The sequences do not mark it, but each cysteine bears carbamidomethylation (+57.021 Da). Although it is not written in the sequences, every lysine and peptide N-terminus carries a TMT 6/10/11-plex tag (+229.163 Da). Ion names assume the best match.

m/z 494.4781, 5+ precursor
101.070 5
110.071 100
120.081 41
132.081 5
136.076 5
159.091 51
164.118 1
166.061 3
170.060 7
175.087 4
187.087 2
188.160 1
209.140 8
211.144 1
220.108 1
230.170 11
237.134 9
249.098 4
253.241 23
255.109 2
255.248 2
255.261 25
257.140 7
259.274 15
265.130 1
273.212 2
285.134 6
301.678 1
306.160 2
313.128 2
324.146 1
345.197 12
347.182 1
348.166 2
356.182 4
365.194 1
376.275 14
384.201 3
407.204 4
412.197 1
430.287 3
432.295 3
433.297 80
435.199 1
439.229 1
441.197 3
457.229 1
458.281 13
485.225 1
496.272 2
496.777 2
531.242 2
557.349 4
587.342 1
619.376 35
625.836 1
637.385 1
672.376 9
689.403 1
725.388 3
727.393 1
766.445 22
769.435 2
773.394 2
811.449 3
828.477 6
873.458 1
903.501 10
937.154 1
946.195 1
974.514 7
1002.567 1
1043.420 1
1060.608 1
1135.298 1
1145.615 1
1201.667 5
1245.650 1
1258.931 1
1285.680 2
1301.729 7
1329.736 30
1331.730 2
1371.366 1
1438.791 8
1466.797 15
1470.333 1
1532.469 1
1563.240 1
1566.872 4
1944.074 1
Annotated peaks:
y1 +K 376.275
y2 +G 433.297
y3 +W 619.376
y4 +F 766.445
y5 +H 903.501
y6 +V 1002.567
b1 +D 345.197
b2 +L 458.281
b3 +V 557.349
b4 +D 672.376
b5 +R 828.477
b6(2+) +Y 496.272
b8 +PL 1201.667
b9 +Q 1329.736
b10 +H 1466.797
y3-NH3(2+) 301.678
y8-NH3(2+) 625.836
b5-NH3 811.449
b6-NH3 974.514
b10-NH3(2+) 725.388
a2 430.287
a10 1438.791
int. HV-CO 209.140
int. PL 211.144
int. HV 237.134
int. HF-CO 257.140
int. HF 285.134
int. QHV 365.194
int. VHF 384.201
int. DRY 435.199
Q immonium 101.070
H immonium 110.071
F immonium 120.081
Y immonium 136.076
W immonium 159.091
cleaved tag 230.170
Leading candidate: DLVDRYPLQHVHFWGK, 0.99
Modifications: only the fixed ones | Chemical formula: C111[13C]8H176N28[15N]2O27 | Calculated mass: 2467.3530 Da | Error: +0.4 ppm | Intensity explained: 76% | Cleavages seen: 14 of 15 | Source protein: Radial spoke head protein 4A (MGAL_10B056313, A0A8B6FT60) | Residues: 150-165 | Precursor neutral mass: 2467.354 Da

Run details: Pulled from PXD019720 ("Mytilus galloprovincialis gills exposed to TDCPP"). The analysed material came from Mytilus galloprovincialis. Sample conditions: run type: fraction series; material: gills; mixed conditions: control, solvent control (acetone) and TDCPP 10 µg/L at 7 and 28 days; extract: high pH reversed-phase peptide fraction; fraction: fraction 7. Protease: trypsin. The peptides were measured on LTQ Orbitrap Elite.